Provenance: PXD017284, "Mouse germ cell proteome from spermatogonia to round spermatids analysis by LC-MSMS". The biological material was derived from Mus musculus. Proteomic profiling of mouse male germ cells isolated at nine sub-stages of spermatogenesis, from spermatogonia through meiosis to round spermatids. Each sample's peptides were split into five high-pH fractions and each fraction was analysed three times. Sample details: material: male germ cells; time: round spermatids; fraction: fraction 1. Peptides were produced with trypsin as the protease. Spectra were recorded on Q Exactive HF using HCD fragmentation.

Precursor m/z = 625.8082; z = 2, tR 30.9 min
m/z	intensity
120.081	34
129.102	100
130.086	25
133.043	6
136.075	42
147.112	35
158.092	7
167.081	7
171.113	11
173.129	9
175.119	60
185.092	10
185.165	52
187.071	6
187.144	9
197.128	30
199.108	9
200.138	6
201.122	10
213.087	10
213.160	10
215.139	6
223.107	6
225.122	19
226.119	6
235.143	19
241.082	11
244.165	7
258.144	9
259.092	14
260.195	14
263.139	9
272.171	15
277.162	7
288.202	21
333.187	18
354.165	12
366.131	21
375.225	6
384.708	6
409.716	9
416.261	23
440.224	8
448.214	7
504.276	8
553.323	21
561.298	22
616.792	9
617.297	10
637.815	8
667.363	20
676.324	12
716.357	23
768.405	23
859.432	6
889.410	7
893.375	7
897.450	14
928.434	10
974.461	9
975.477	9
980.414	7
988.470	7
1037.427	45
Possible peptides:
#1 [Gln->pyro-Glu]-QLEETNHQLR - 0.99
PTMs: cyclisation to pyroglutamate on the N-terminus | Chemical formula: C52H83N17O19 | Error: -2.6 ppm | From protein: Progesterone immunomodulatory binding factor 1 (Pibf1, E9Q6K3) | Residues: 137-146
Peak assignments:
y1	175.119
y2	288.202
y3	416.261
y4	553.323
y5	667.363
y6	768.405
y6 2+	384.708
y7	897.450
b2	225.122
b3	354.165
y1-NH3	158.092
y7-H2O 2+	440.224
a2	197.128
prec-NH3 2+	617.297